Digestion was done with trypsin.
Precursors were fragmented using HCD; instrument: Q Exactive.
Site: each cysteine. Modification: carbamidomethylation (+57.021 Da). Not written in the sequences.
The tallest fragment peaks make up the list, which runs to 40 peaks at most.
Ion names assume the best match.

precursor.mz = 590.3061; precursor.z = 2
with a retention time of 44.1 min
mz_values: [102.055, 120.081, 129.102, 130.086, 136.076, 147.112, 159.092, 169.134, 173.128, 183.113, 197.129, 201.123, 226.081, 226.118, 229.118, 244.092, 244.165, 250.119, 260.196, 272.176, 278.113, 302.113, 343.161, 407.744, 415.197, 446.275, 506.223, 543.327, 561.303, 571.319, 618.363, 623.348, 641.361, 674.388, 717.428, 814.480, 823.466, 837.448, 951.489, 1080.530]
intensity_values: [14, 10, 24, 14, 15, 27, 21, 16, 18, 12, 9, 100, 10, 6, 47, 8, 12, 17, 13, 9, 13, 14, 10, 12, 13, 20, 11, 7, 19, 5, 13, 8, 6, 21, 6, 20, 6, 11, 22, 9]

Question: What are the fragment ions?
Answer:
* 102.055 = E immonium
* 129.102 = y1-H2O
* 130.086 = y1-NH3
* 136.076 = Y immonium
* 147.112 = y1
* 159.092 = W immonium
* 201.123 = a2
* 226.081 = internal-EN-H2O
* 229.118 = b2
* 244.092 = internal-EN
* 250.119 = internal-NY-CO
* 260.196 = y2
* 278.113 = internal-NY
* 302.113 = internal-DW
* 343.161 = b3
* 415.197 = internal-LDW
* 446.275 = y3
* 506.223 = b4
* 561.303 = y4
* 674.388 = y5
* 837.448 = y6
* 951.489 = y7
* 1080.530 = y8

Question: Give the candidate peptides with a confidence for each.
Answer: VENYLDWIK
Est. probability: 99%
Also possible: none close

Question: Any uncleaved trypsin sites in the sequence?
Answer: None were missed.

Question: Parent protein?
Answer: Mannan-binding lectin serine protease 2 (LOC106597909, A0A1S3QWE3), residues 679 to 687; number of other genes with the same peptide: 1.